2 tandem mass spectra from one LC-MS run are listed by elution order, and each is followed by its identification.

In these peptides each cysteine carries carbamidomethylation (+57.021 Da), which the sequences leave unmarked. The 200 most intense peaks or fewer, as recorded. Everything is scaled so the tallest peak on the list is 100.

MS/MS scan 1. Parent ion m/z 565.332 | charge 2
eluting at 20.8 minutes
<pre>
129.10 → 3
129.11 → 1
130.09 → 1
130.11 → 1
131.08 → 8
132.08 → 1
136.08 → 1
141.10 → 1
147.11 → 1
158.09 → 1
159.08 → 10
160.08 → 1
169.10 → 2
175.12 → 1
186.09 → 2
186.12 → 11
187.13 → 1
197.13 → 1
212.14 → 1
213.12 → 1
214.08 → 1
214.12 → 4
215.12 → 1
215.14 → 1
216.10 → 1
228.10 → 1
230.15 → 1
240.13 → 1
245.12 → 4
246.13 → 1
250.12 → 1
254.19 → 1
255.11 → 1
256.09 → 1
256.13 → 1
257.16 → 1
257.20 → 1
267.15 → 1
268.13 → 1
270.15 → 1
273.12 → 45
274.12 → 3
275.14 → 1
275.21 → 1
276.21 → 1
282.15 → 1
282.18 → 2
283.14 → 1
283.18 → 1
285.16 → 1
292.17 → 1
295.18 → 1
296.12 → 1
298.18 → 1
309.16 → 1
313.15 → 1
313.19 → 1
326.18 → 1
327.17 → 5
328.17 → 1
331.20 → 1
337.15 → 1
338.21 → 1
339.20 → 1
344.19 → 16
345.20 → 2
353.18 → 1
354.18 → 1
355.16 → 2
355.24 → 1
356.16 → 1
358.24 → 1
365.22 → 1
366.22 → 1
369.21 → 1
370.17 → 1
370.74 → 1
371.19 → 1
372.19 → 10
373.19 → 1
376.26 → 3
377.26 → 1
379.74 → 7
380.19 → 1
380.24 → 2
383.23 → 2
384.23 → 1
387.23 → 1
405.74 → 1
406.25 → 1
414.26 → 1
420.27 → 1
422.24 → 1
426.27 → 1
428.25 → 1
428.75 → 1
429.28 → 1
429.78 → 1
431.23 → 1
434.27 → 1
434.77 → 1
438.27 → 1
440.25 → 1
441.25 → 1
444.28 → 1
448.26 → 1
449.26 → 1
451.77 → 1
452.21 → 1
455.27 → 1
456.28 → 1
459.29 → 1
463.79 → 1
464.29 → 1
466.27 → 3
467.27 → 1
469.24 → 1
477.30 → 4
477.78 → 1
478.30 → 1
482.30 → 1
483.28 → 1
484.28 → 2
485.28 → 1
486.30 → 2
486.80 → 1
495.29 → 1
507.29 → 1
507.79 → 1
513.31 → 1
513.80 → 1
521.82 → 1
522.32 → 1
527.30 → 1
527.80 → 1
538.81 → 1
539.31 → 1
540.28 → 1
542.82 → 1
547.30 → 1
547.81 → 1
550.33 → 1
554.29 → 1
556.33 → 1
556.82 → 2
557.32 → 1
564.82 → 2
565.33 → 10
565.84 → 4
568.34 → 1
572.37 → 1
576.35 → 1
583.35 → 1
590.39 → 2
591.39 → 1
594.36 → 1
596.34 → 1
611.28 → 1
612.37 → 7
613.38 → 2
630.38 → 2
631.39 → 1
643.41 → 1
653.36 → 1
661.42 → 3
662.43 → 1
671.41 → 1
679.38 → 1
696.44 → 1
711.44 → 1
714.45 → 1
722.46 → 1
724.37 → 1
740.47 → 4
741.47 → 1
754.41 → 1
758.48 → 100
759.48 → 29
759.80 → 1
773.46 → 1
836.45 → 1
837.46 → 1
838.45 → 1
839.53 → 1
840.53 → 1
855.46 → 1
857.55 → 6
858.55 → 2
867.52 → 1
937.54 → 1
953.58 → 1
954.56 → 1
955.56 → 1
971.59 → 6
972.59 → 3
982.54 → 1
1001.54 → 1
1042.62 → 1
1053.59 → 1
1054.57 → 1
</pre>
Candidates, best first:
* SANVPALTTKK	confident
Share of listed intensity explained: 90%
Backbone bonds with an ion: 10 of 10
Peak identities: 129.10 y1-H2O | 130.09 y1-NH3 | 130.11 y1-H2O iso1 | 131.08 a2 | 132.08 a2 iso1 | 141.10 int PA-CO | 147.11 y1 | 158.09 int AN-CO | 159.08 b2 | 160.08 b2 iso1 | 169.10 int PA | 186.09 int AN | 186.12 int NV-CO | 187.13 int NV-CO iso1 | 197.13 int VP | 212.14 int TK-H2O | 214.12 int NV | 215.12 int NV iso1 | 215.14 int LT | 230.15 int TK | 245.12 a3 | 246.13 a3 iso1 | 255.11 b3-H2O | 256.09 b3-NH3 | 257.20 y2-H2O | 273.12 b3 | 274.12 b3 iso1 | 275.21 y2 | 276.21 y2 iso1 | 282.18 int PAL | 283.18 int PAL iso1 | 285.16 int ANV | 313.19 int TTK-H2O | 331.20 int TTK | 344.19 a4 | 345.20 a4 iso1 | 354.18 b4-H2O | 355.16 b4-NH3 | 356.16 b4-NH3 iso1 | 358.24 y3-H2O | 370.74 y7-H2O²⁺ | 372.19 b4 | 373.19 b4 iso1 | 376.26 y3 | 377.26 y3 iso1 | 379.74 y7²⁺ | 380.24 y7²⁺ iso1 | 383.23 int PALT | 384.23 int PALT iso1 | 387.23 int ALTT | 420.27 y8-H2O²⁺ | 429.28 y8²⁺ | 429.78 y8²⁺ iso1 | 441.25 a5 | 444.28 int LTTK | 452.21 b5-NH3 | 459.29 y4-H2O | 469.24 b5 | 477.30 y4 | 477.78 y9-NH3²⁺ | 478.30 y4 iso1 | 483.28 b10-H2O²⁺ | 484.28 int PALTT | 485.28 int PALTT iso1 | 486.30 y9²⁺ | 486.80 y9²⁺ iso1 | 513.31 y10-NH3²⁺ | 513.80 y10-NH3²⁺ iso1 | 521.82 y10²⁺ | 522.32 y10²⁺ iso1 | 540.28 b6 | 556.33 p-H2O²⁺ | 556.82 p-NH3²⁺ | 557.32 p-NH3²⁺ iso1 | 565.33 p²⁺ | 565.84 p²⁺ iso1 | 572.37 y5-H2O | 590.39 y5 | 591.39 y5 iso1 | 612.37 int PALTTK | 613.38 int PALTTK iso1 | 643.41 y6-H2O | 653.36 b7 | 661.42 y6 | 662.43 y6 iso1 | 740.47 y7-H2O | 741.47 y7-H2O iso1 | 754.41 b8 | 758.48 y7 | 759.48 y7 iso1 | 839.53 y8-H2O | 840.53 y8-H2O iso1 | 855.46 b9 | 857.55 y8 | 858.55 y8 iso1 | 953.58 y9-H2O | 954.56 y9-NH3 | 955.56 y9-NH3 iso1 | 971.59 y9 | 972.59 y9 iso1 | 1042.62 y10

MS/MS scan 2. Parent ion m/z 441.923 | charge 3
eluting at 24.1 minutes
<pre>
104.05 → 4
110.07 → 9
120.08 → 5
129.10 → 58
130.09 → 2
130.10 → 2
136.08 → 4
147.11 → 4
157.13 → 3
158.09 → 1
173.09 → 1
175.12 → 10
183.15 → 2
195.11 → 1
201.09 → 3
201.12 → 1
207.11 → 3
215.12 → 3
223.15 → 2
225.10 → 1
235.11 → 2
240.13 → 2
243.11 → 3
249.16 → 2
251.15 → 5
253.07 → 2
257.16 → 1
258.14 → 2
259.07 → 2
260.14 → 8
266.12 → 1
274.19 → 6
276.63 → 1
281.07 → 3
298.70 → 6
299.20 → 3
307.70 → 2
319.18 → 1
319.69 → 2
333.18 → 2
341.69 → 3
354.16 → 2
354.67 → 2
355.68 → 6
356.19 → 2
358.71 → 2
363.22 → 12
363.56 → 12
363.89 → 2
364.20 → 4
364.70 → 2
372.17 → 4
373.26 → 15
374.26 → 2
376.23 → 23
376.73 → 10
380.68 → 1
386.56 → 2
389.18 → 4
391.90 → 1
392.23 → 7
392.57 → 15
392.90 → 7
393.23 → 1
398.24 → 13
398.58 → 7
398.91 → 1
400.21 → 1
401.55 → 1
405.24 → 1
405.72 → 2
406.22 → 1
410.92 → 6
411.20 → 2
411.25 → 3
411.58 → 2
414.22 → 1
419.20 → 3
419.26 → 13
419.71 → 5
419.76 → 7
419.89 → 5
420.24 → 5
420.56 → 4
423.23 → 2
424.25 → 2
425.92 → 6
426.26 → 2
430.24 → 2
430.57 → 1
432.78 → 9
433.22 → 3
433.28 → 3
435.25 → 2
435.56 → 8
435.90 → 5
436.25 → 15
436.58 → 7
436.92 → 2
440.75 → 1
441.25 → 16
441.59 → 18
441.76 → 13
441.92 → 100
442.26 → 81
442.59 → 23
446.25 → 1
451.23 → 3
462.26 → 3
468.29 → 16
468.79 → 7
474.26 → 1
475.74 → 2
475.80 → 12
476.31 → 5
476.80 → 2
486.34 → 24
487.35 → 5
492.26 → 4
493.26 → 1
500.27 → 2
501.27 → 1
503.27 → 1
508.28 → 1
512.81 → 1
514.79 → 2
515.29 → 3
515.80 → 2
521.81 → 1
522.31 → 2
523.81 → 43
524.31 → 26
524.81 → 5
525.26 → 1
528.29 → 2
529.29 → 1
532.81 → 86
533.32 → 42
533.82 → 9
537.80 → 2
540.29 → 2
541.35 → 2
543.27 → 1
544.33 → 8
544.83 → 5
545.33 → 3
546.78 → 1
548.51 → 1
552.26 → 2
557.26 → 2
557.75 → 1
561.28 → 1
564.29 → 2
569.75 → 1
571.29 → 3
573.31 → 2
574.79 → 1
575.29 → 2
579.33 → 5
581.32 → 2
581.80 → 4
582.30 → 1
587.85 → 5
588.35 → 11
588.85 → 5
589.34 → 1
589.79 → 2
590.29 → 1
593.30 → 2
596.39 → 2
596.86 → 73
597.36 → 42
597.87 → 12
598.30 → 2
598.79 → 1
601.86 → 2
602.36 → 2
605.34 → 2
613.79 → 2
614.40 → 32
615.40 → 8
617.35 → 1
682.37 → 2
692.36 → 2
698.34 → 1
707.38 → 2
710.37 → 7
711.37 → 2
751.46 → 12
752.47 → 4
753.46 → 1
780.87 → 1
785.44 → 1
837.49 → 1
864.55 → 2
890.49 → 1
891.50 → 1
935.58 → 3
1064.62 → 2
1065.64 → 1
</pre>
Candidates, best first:
* MKEALHQIVVR	confident
Share of listed intensity explained: 63%
Backbone bonds with an ion: 10 of 10
Peak identities: 104.05 imm M | 110.07 imm H | 158.09 y1-NH3 | 173.09 int EA-CO | 175.12 y1 | 201.09 int EA | 223.15 int LH-CO | 240.13 int KE-H2O | 243.11 b2-NH3 | 251.15 int LH | 257.16 y2-NH3 | 258.14 int KE | 260.14 b2 | 266.12 int HQ | 274.19 y2 | 307.70 y5²⁺ | 355.68 b6²⁺ | 356.19 b6²⁺ iso1 | 373.26 y3 | 374.26 y3 iso1 | 376.23 y6²⁺ | 376.73 y6²⁺ iso1 | 389.18 b3 | 398.24 y10³⁺ | 398.58 y10³⁺ iso1 | 398.91 y10³⁺ iso2 | 411.20 b7-NH3²⁺ | 419.71 b7²⁺ | 432.78 y7²⁺ | 433.28 y7²⁺ iso1 | 436.25 p-NH3³⁺ | 436.58 p-NH3³⁺ iso1 | 436.92 p-NH3³⁺ iso2 | 441.92 p³⁺ | 442.26 p³⁺ iso1 | 451.23 int EALH | 468.29 y8²⁺ | 468.79 y8²⁺ iso1 | 486.34 y4 | 523.81 y9-H2O²⁺ | 524.31 y9-H2O²⁺ iso1 | 524.81 y9-H2O²⁺ iso2 | 532.81 y9²⁺ | 533.32 y9²⁺ iso1 | 533.82 y9²⁺ iso2 | 573.31 b5 | 587.85 y10-H2O²⁺ | 588.35 y10-NH3²⁺ | 588.85 y10-NH3²⁺ iso1 | 596.86 y10²⁺ | 597.36 y10²⁺ iso1 | 597.87 y10²⁺ iso2 | 614.40 y5 | 615.40 y5 iso1 | 682.37 a6 | 710.37 b6 | 711.37 b6 iso1 | 751.46 y6 | 864.55 y7 | 935.58 y8 | 1064.62 y9

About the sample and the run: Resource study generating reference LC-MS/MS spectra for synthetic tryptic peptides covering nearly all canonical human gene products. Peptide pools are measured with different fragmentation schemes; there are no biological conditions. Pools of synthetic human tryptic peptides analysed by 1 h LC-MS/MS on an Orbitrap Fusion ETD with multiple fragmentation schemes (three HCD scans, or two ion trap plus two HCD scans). Experimental condition: run type: standard. Ions fragmented via HCD. Source: synthetic peptides.